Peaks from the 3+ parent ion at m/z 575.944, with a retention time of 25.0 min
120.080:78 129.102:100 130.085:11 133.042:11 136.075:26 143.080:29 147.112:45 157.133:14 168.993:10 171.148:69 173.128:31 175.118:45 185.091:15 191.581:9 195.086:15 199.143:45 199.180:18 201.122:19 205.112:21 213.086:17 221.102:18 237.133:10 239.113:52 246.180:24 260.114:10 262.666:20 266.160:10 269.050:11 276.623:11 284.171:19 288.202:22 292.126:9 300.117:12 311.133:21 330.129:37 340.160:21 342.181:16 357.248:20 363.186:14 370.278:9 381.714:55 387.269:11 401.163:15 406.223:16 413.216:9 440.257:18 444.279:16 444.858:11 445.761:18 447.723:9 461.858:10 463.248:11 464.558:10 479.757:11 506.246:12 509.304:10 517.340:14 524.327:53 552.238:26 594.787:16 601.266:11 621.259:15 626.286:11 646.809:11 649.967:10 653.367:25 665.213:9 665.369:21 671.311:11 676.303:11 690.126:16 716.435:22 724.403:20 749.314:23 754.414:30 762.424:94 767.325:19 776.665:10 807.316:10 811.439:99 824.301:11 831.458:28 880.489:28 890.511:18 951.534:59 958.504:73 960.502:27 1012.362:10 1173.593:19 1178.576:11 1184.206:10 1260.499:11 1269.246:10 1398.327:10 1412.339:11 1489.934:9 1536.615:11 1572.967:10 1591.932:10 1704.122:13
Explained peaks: y1+ +R 175.118; y2+ +L 288.202; y3+ +V 387.269; y4+ +H 524.327; y4++ 262.666; y5+ +E 653.367; y6+ +T 754.414; y7+ +G 811.439; y7++ 406.223; y8+ +F 958.504; y8++ 479.757; y10+ +SQ 1173.593; b2+ +HT 239.113; b3+ +T 340.160; b5+ +PD 552.238; b5++ 276.623; b7+ +SQ 767.325; b2-H2O+ 221.102; b6-H2O+ 621.259; b6-H2O++ 311.133; b7-H2O+ 749.314; internal PDS 300.117; internal TPDS 401.163; immonium F 120.080
Candidate peptides:
1. HTTPDSQFGTEHVLR as its M+1 isotope (strong, 90%)
PTMs: none
Residues the ladder does not order: H1-T2, P4-D5, S6-Q7

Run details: The sample under study is from Homo sapiens. Experimental condition: clinical group: histologically normal; time: fetal; material: testis; extract: basic reversed-phase peptide fractionation; method: basic reversed-phase fractionation, LTQ Orbitrap Elite; fraction: 24. Spectra were acquired by HCD fragmentation.